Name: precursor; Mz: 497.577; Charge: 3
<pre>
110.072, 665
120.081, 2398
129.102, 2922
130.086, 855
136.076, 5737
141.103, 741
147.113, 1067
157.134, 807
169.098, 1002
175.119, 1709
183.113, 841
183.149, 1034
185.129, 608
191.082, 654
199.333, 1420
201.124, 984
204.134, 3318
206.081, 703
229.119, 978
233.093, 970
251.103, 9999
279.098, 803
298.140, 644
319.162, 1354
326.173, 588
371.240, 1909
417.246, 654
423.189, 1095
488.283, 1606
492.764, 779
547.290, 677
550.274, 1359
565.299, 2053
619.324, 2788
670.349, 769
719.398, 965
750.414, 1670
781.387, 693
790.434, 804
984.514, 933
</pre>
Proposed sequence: DYIDSFK(+57.02)FVDGK 0.90
Mods: carbamidomethylation on K7
Monoisotopic mass: 1489.7089 Da
Matched intensity: 62%
Cleavages seen: 8 of 11
Protein match: Ferritin (ftnA, A0A0B7GY71)
Position in protein: 136-147
Precursor neutral mass: 1489.709 Da
Stretches of unproven order: D1-Y2, S5-F6, F8-V9
Marked peaks:
mz,ion
120.081,imm F
129.102,y1-H2O
130.086,y1-NH3
136.076,imm Y
147.113,y1
201.124,int(ID-CO)
204.134,y2
229.119,int(ID)
251.103,a2
279.098,b2
319.162,y3
492.764,y8^2
547.290,y5-H2O
550.274,y9^2
565.299,y5
750.414,y6
984.514,y8

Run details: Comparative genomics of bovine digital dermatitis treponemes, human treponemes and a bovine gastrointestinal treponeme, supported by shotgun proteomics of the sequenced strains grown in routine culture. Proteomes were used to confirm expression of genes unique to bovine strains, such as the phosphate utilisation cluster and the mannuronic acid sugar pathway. Recorded for this sample: organism: Treponema phagedenis; material: cell pellet. The enzyme used for digestion was trypsin. These spectra were measured on Q Exactive.